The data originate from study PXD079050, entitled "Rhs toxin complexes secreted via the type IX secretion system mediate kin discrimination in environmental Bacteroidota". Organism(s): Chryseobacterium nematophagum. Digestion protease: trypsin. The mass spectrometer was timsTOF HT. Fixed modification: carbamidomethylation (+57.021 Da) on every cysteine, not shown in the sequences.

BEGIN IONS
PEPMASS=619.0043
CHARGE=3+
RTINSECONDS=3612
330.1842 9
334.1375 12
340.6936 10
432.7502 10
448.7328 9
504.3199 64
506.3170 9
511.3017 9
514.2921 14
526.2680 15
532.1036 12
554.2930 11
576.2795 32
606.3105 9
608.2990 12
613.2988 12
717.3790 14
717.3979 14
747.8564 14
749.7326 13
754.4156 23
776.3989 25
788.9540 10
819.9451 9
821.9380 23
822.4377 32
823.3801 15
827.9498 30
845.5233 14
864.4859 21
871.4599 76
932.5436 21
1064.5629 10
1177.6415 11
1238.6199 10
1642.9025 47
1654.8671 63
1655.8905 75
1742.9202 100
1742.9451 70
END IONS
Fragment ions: 504.3199 y4, 845.5233 y7, 932.5436 y8, 754.4156 y13++, 1654.8671 y14, 827.9498 y14++, 871.4599 y15++, 776.3989 b7, 1238.6199 b11, 717.3790 y12-NH3++, 330.1842 b3-H2O
Candidate: ISFGEKNFSDLLPLFK
Certainty: 0.99
Next best: none found
Elemental formula: C89H135N19O24; Theoretical neutral mass: 1853.9927 Da; Mass error: -0.9 ppm; Intensity explained: 35%; Cleavages seen: 8 of 15; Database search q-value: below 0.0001; Protein: Uroporphyrinogen-III synthase (D1631_02310, A0A3M7TLA0); Neutral mass: 1853.991 Da; Stretches of unproven order: G4-N7, D10-L11, P13-K16